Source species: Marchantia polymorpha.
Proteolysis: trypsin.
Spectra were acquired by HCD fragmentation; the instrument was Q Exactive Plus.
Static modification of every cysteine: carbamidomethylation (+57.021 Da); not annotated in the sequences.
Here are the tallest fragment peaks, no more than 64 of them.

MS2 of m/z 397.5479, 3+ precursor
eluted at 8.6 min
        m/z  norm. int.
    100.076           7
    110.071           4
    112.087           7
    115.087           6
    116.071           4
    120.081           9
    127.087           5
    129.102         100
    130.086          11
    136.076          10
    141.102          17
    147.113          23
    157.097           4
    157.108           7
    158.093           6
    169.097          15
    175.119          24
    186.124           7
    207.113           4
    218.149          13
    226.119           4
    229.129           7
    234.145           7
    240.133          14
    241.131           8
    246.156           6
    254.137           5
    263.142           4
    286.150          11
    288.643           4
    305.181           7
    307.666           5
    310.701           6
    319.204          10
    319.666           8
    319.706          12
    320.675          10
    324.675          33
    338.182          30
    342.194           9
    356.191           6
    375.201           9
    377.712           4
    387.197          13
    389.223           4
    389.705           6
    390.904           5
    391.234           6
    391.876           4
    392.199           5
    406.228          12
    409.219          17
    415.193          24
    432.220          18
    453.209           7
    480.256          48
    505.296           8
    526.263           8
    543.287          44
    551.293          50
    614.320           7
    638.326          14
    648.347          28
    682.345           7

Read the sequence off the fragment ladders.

From precursor m/z 397.5479 and charge 3+, the neutral mass comes to 1189.622 Da.

y-ion series, C-terminus onward, starting at 19.018 (water plus a proton):
y1 175.119: +156.101 = R
y2 246.156: +71.037 = A
y3 409.219: +163.063 = Y
y4 480.256: +71.037 = A
y5 551.293: +71.037 = A
y6 648.347: +97.054 = P
Subtract the last y ion from the whole peptide (MH+): 542.28 = an unread stretch

For the b series, read from the N-terminus and start from a proton (1.007):
b2 286.150: +285.143 = a gap consistent with E + R, or V + W
b3 415.193: +129.043 = E
b4 543.287: +128.094 = K

These steps get as far as <gap 285.143>EKPAAYAR, leaving the gaps open.

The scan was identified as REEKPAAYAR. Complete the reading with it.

RE accounts for the 285.143 gap (calc. 285.144).
Total: 1189.620 Da calculated, 1189.622 Da from the precursor.

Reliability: high
Annotated peaks:
175.12	y1
246.16	y2
409.22	y3
480.26	y4
551.29	y5
648.35	y6
324.68	y6++
286.15	b2
415.19	b3
543.29	b4
320.68	b5++
356.19	b6++
157.11	y1-H2O
158.09	y1-NH3
229.13	y2-NH3
526.26	b4-NH3
263.14	b4-H2O++
387.20	a3
391.88	p-NH3+++
141.10	internal PA-CO
169.10	internal PA
240.13	internal PAA
112.09	immonium R-NH3
136.08	immonium Y